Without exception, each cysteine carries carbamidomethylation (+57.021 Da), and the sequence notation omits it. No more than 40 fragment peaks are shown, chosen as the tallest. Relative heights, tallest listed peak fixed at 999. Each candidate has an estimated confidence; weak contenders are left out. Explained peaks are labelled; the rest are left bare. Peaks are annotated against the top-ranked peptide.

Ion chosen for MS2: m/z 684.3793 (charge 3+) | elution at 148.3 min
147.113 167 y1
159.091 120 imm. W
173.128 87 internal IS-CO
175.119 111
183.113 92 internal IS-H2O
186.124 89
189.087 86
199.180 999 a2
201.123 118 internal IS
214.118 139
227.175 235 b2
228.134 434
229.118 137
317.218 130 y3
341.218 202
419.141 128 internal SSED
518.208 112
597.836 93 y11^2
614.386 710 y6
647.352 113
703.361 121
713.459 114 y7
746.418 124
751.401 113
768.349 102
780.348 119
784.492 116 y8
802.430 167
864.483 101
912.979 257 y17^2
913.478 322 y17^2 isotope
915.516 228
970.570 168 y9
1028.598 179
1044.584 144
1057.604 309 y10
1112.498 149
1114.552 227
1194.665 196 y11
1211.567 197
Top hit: LISSEDVLHSWAVPSLGLK
How sure: 0.99
Modifications: none
Elemental formula: C94H151N23O28
Precursor mass error: +3.0 ppm
Explained intensity: 56%
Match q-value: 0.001
Observed mass: 2050.116 Da
Stretches of unproven order: S3-L8, P14-L16, G17-L18

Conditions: The sample derives from Mus musculus. Recorded for this sample: genotype: wild type. The proteins underwent trypsin digestion. Acquired on Q Exactive Plus with HCD.